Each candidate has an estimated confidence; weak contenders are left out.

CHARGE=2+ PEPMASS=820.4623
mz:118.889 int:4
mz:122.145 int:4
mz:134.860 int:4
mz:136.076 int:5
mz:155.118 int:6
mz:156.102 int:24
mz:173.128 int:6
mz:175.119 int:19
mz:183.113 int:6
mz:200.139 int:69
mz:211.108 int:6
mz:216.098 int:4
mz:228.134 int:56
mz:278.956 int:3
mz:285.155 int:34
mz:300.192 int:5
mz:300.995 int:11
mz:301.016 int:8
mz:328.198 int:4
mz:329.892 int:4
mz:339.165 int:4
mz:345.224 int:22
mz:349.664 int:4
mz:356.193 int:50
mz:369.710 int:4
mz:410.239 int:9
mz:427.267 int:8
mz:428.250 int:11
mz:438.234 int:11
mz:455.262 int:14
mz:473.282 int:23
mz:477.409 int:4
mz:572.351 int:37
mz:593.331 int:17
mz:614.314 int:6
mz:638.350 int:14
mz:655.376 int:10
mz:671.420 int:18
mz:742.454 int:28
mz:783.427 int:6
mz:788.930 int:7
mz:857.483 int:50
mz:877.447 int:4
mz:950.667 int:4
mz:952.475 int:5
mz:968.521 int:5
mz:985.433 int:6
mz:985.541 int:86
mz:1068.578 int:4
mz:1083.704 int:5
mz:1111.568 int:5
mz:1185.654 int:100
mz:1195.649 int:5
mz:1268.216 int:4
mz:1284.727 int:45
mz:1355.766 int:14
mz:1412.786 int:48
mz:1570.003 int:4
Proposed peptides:
  NIGAVK[+72.0211]QDAVVQGIR (strong, 90%)
Formula: C70H122N22O23
Precursor mass error: +2.9 ppm
Bond coverage: 12 of 14
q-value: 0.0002
Protein: Acetyl-CoA carboxylase isoform X1 (LOC113213728, A0A6J1T6Z1)
Position in protein: 2257-2271
Observed mass: 1638.910 Da
Residues whose order the peaks leave open: N1-I2, G13-I14
Labelled peaks:
175.119 → y1
345.224 → y3
473.282 → y4
572.351 → y5
671.420 → y6
742.454 → y7
857.483 → y8
985.541 → y9
1185.654 → y10
593.331 → y10²⁺
1284.727 → y11
1355.766 → y12
1412.786 → y13
228.134 → b2
285.155 → b3
356.193 → b4
455.262 → b5
655.376 → b6
783.427 → b7
328.198 → y3-NH3
968.521 → y9-NH3
211.108 → b2-NH3
339.165 → b4-NH3
438.234 → b5-NH3
638.350 → b6-NH3
952.475 → b9-NH3
200.139 → a2
427.267 → a5
300.192 → int. VK[+72.0211]
428.250 → int. VK[+72.0211]Q

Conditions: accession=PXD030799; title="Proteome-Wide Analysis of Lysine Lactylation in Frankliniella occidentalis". The sample was prepared from Frankliniella sp. BIOUG14947-G11. Survey of lysine lactylation across the proteome of the western flower thrips, a vector of plant viruses. Whole thrips proteins were digested and lactylated peptides were enriched with an anti-lactyllysine antibody; there are no experimental groups. Whole thrips ground in liquid nitrogen, urea lysis, TCA precipitation, trypsin digestion, anti-L-lactyllysine antibody immunoaffinity enrichment; nanoLC reversed-phase C18, 60 min gradient, Orbitrap data-dependent MS/MS (HCD). Experimental condition: material: whole insect; extract: anti-lactyllysine immunoaffinity enrichment. Protein digestion was performed with trypsin. Note that the data were acquired on Q Exactive HF with HCD fragmentation.